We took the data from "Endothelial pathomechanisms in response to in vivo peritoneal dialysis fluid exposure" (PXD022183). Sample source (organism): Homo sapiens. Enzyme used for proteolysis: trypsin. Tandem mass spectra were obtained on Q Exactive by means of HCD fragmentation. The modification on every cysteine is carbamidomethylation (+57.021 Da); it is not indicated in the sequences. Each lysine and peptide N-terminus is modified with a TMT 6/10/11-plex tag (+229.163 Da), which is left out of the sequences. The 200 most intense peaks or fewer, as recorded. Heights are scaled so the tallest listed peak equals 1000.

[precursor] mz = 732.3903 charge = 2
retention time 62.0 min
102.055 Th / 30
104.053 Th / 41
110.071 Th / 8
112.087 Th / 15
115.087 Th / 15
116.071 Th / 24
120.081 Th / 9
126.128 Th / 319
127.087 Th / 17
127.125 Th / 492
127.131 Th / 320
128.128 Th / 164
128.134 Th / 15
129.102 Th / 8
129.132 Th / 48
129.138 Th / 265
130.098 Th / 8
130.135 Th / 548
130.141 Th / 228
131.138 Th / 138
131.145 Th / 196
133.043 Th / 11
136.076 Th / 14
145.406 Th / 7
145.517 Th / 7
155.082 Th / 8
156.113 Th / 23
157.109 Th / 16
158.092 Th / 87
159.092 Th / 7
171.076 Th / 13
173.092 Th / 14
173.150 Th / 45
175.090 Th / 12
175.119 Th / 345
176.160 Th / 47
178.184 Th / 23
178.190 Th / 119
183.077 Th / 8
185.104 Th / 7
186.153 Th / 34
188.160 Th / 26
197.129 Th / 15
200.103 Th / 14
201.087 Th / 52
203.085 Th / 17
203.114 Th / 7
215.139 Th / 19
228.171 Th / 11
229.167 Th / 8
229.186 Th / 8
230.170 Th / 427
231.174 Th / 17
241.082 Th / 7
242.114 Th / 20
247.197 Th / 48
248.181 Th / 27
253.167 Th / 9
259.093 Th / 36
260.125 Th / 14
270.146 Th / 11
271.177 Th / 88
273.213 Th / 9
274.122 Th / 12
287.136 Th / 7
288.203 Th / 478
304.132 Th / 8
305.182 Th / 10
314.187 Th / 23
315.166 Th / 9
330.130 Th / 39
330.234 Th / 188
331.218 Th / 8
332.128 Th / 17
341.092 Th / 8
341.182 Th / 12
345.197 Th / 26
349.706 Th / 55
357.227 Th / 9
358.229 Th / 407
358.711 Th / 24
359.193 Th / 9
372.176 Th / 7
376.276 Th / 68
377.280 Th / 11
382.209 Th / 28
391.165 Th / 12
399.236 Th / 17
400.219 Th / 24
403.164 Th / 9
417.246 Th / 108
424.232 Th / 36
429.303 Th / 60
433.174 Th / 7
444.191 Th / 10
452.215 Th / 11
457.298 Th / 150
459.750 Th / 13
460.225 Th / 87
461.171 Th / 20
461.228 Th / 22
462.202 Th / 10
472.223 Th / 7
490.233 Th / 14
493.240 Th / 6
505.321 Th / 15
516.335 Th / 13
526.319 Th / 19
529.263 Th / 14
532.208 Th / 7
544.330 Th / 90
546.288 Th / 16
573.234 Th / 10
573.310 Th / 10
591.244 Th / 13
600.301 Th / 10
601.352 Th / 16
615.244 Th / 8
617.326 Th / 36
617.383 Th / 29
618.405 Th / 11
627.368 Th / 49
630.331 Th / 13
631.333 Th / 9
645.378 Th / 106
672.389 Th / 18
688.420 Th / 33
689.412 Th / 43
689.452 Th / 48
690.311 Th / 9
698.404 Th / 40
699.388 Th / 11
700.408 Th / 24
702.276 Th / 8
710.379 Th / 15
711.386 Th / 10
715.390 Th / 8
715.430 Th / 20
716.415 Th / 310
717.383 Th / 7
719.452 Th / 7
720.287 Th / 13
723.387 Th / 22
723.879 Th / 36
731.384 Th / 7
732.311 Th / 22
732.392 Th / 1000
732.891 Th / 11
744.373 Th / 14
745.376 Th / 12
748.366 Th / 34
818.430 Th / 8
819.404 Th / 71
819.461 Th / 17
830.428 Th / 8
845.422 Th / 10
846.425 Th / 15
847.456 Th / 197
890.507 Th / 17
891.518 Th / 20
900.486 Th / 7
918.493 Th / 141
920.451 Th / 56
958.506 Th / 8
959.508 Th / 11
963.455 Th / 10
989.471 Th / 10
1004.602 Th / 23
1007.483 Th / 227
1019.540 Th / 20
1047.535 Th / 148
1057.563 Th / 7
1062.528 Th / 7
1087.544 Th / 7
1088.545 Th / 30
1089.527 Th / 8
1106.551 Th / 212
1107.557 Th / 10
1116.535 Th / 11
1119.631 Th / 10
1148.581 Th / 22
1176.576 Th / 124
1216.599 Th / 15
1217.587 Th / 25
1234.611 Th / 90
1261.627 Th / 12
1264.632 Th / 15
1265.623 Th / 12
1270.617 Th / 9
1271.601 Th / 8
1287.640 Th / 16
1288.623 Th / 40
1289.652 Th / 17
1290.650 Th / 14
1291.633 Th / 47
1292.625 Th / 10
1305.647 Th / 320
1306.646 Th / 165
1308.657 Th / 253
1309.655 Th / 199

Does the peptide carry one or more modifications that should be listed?
The answer is no.

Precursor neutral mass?
1462.766 Da [(m/z − 1.00728) × 2].

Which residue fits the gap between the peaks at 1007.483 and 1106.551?
The two peaks differ by 99.068; this matches valine (V), residue mass 99.068.

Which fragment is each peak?
732.392 = precursor²⁺, 130.135 = tag reporter, 127.125 = tag reporter, 288.203 = y2, 230.170 = cleaved tag, 358.229 = b1, 175.119 = y1, 127.131 = tag reporter, 126.128 = tag reporter, 716.415 = b5, 129.138 = tag reporter, 130.141 = tag reporter, 1007.483 = y9, 1106.551 = y10, 847.456 = b6, 131.145 = tag reporter, 330.234 = a1, 128.128 = tag reporter, 457.298 = b2, 1047.535 = b8, 918.493 = b7, 131.138 = tag reporter, 1176.576 = b9, 417.246 = y3, 645.378 = b4, 544.330 = b3, 271.177 = y2-NH3, 158.092 = y1-NH3, 819.404 = y7, 429.303 = a2, 920.451 = y8, 201.087 = internal AE, 627.368 = b4-H2O, 129.132 = tag reporter, 104.053 = imm M, 698.404 = b5-H2O, 330.130 = internal AEE, 723.879 = precursor-NH3²⁺, 259.093 = internal EE, 617.326 = y5, 748.366 = y6, 688.420 = a5, 102.055 = imm E, 1088.545 = y10-H2O, 617.383 = a4, 400.219 = y3-NH3, 723.387 = precursor-H2O²⁺, 1148.581 = a9, 1019.540 = a8, 242.114 = internal STA-H2O, 461.171 = internal MAEE, 526.319 = b3-H2O, 1289.652 = b10, 819.461 = a6, 203.085 = internal AM, 332.128 = internal MAE, 399.236 = y3-H2O, 231.174 = cleaved tag+i, 546.288 = y4, 157.109 = y1-H2O, 128.134 = tag reporter, 112.087 = imm R-NH3, 1290.650 = b10+i, 173.092 = internal TA, 260.125 = internal STA, 529.263 = y4-NH3, 516.335 = a3, 391.165 = internal STAM, 274.122 = internal AMA, 175.090 = internal AM-CO, 699.388 = b5-NH3, 452.215 = y8-NH3²⁺, 732.891 = precursor²⁺+i, 989.471 = y9-H2O, 1107.557 = y10+i, 600.301 = y5-NH3, 403.164 = internal AMAE, 359.193 = internal VSTA, 183.077 = internal AE-H2O, 830.428 = b6-NH3, 1089.527 = y10-NH3, 304.132 = internal TAM, 155.082 = internal TA-H2O, 372.176 = internal EEI, 241.082 = internal EE-H2O, 900.486 = b7-H2O

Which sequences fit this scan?
- QVSTAMAEEIR | 99%

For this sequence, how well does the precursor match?
The expected m/z is 732.3899, making the error +0.5 ppm.

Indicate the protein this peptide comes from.
Mitofusin-2 (MFN2, O95140), residues 429 to 439.

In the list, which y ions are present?
y1, y2, y3, y4, y5, y6, y7, y8, y9 and y10.